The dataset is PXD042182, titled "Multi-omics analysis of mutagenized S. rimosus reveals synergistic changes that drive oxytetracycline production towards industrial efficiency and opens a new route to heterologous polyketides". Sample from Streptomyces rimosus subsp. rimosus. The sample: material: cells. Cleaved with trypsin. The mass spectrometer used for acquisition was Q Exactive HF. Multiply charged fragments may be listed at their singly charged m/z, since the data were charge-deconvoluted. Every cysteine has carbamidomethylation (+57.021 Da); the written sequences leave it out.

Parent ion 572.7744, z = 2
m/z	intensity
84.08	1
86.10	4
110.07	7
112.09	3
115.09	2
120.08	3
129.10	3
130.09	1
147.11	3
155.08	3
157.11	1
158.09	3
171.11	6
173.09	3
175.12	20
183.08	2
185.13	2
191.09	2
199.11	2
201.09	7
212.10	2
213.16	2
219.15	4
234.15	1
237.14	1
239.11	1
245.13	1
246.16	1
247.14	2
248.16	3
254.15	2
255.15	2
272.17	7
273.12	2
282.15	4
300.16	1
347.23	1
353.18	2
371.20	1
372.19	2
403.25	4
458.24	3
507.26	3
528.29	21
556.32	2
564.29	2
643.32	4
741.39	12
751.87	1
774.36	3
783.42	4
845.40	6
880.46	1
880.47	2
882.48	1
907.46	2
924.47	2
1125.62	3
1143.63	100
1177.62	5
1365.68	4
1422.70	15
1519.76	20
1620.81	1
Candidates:
* EAVAMDPQQR (very strong)
Mass error: -0.0 ppm
Intensity explained: 24%
Stretches of unproven order: E1-A2, P7-Q9
Peak labels:
84.08	1	unassigned
86.10	4	unassigned
110.07	7	unassigned
112.09	3	immonium R-NH3
115.09	2	unassigned
120.08	3	unassigned
129.10	3	unassigned
130.09	1	unassigned
147.11	3	unassigned
155.08	3	unassigned
157.11	1	y1-H2O
158.09	3	y1-NH3
171.11	6	unassigned
173.09	3	a2
175.12	20	y1
183.08	2	b2-H2O
185.13	2	unassigned
191.09	2	unassigned
199.11	2	unassigned
201.09	7	b2
212.10	2	unassigned
213.16	2	unassigned
219.15	4	unassigned
234.15	1	unassigned
237.14	1	unassigned
239.11	1	unassigned
245.13	1	unassigned
246.16	1	unassigned
247.14	2	unassigned
248.16	3	unassigned
254.15	2	unassigned
255.15	2	unassigned
272.17	7	unassigned
273.12	2	unassigned
282.15	4	b3-H2O
300.16	1	b3
347.23	1	unassigned
353.18	2	b4-H2O
371.20	1	b4
372.19	2	unassigned
403.25	4	unassigned
458.24	3	unassigned
507.26	3	unassigned
528.29	21	y4
556.32	2	unassigned
564.29	2	unassigned
643.32	4	y5
741.39	12	unassigned
751.87	1	unassigned
774.36	3	y6
783.42	4	unassigned
845.40	6	y7
880.46	1	unassigned
880.47	2	unassigned
882.48	1	unassigned
907.46	2	unassigned
924.47	2	unassigned
1125.62	3	unassigned
1143.63	100	unassigned
1177.62	5	unassigned
1365.68	4	unassigned
1422.70	15	unassigned
1519.76	20	unassigned
1620.81	1	unassigned